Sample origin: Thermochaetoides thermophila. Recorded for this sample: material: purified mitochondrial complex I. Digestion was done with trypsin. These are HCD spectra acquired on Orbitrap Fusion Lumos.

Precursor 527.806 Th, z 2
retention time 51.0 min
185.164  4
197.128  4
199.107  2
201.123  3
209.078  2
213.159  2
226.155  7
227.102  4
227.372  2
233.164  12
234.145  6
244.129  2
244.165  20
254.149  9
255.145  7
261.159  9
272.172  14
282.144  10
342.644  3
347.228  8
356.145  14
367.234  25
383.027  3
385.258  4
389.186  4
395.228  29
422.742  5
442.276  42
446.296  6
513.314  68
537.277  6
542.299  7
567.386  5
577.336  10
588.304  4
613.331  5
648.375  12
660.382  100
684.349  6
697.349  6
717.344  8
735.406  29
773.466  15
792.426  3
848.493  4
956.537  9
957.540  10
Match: [Gln->pyro-Glu]-QAVIFAGLPR 0.99
Modified residues: cyclisation to pyroglutamate on the N-terminus; Theoretical neutral mass: 1053.5971 Da; Intensity explained: 64%; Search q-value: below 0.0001; Measured neutral mass: 1053.597 Da; Order not shown by the fragments: Q1-V3, P9-R10
Ion assignments:
185.16	internal VI-CO
213.16	internal VI
233.16	internal IF-CO
254.15	a3
255.15	y2-NH3
261.16	internal IF
272.17	y2
282.14	b3
367.23	a4
385.26	y3
395.23	b4
442.28	y4
513.31	y5
542.30	b5
613.33	b6
660.38	y6
773.47	y7